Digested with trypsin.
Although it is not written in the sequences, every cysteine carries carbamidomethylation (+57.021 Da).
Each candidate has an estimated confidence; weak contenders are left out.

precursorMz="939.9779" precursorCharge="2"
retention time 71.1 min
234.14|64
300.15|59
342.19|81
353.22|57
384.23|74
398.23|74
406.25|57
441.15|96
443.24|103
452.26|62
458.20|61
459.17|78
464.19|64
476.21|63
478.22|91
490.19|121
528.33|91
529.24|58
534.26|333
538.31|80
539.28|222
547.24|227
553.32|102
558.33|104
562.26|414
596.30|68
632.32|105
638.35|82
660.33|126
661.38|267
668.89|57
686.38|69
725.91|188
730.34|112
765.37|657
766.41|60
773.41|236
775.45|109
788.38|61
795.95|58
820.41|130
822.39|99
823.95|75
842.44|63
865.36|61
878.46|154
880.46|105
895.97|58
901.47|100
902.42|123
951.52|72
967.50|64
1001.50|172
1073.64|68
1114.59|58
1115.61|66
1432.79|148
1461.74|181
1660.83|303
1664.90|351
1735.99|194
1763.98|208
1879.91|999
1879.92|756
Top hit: NVQGYPATAVLPYSQALS (very likely)
PTMs: none
Calculated monoisotopic mass: 1877.9523 Da
Matched intensity: 28%
Cleavages seen: 7 of 17
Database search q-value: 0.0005
Observed mass: 1877.941 Da
Termini: one end was not made by the enzyme
Assignments: 476.21 internal-PYSQ, 534.26 a5, 562.26 b5, 660.33 internal-PYSQAL, 730.34 b7, 765.37 y7, 878.46 y8, 902.42 b9, 1001.50 b10, 1114.59 b11, 1461.74 b14, 1660.83 b16